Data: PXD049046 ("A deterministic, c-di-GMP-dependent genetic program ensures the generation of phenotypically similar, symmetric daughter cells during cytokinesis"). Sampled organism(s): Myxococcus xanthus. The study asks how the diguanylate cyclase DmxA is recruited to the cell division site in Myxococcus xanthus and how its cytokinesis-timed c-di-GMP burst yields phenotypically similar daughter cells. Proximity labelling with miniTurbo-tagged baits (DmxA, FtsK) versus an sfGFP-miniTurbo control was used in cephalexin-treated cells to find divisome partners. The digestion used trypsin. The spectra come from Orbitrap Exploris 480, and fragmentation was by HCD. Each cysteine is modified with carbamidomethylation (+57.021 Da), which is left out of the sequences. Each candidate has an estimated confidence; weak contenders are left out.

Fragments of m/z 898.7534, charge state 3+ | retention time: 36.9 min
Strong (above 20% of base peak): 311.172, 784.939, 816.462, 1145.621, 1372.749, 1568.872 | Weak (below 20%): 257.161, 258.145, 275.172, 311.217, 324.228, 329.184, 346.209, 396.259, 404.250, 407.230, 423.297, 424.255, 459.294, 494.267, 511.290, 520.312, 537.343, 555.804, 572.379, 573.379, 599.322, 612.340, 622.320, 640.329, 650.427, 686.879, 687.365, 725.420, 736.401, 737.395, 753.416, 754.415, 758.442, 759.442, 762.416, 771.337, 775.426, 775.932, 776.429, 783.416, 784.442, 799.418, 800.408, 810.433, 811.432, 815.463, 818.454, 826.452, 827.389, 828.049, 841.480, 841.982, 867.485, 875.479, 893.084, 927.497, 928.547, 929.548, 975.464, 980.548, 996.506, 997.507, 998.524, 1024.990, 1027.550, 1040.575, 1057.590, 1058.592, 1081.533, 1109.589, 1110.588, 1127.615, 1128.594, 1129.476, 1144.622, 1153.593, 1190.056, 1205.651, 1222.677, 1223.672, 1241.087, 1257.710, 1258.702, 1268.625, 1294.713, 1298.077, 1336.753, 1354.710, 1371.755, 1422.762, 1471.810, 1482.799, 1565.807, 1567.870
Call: none found
Precursor neutral mass: 2693.238 Da